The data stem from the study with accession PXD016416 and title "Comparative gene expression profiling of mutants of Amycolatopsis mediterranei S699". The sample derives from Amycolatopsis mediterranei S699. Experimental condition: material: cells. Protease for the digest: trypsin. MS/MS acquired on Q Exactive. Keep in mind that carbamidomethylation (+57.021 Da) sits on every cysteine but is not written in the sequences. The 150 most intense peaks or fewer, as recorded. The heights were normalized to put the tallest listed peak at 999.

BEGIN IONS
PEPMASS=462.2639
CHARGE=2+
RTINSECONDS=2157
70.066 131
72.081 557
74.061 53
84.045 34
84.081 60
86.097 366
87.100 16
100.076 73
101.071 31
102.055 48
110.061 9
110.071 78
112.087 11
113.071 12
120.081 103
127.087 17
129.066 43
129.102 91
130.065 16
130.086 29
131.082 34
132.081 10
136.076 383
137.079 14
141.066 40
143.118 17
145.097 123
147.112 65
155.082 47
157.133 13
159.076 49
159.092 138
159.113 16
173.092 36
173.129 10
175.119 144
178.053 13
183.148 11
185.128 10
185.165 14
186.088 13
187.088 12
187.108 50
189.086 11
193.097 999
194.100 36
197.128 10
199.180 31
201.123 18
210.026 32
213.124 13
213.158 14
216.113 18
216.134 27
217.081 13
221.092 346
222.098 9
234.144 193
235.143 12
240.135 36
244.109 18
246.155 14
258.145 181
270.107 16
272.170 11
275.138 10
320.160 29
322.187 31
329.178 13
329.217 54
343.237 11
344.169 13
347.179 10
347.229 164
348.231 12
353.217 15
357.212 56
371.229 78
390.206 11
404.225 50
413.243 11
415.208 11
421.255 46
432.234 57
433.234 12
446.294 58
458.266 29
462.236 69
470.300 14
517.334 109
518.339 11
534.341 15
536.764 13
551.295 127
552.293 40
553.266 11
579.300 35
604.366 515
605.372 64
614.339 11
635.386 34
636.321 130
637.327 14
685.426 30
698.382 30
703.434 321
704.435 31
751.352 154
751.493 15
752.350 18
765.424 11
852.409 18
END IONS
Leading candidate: GYVSAVLSK - very strong
Modified residues: none; Molecular formula: C42H70N10O13; Bond coverage: 7 of 8; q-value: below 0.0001; Protein: Two-component system response regulator (RAM_42805, A0A9R0P634); Residues: 188-196; Order taken from the database: G1-Y2
Peak assignments: 147.112 -> y(1) | 234.144 -> y(2) | 347.229 -> y(3) | 446.294 -> y(4) | 517.334 -> y(5) | 604.366 -> y(6) | 703.434 -> y(7) | 221.092 -> b(2) | 320.160 -> b(3) | 129.102 -> y(1)-18 | 130.086 -> y(1)-17 | 216.134 -> y(2)-18 | 329.217 -> y(3)-18 | 685.426 -> y(7)-18 | 193.097 -> a(2) | 131.082 -> SA-28 internal | 141.066 -> SA-18 internal | 159.076 -> SA internal | 159.113 -> VS-28 internal | 173.129 -> LS-28 internal | 185.165 -> VL-28 internal | 187.108 -> VS internal | 201.123 -> LS internal | 213.158 -> VL internal | 240.135 -> VSA-18 internal | 258.145 -> VSA internal | 357.212 -> VSAV internal | 371.229 -> SAVL internal | 72.081 -> imm V | 84.081 -> imm K-17 | 86.097 -> imm L/I | 136.076 -> imm Y | 87.100 -> imm L/I+i | 137.079 -> imm Y+i | 194.100 -> a(2)+i | 348.231 -> y(3)+i | 518.339 -> y(5)+i | 605.372 -> y(6)+i | 704.435 -> y(7)+i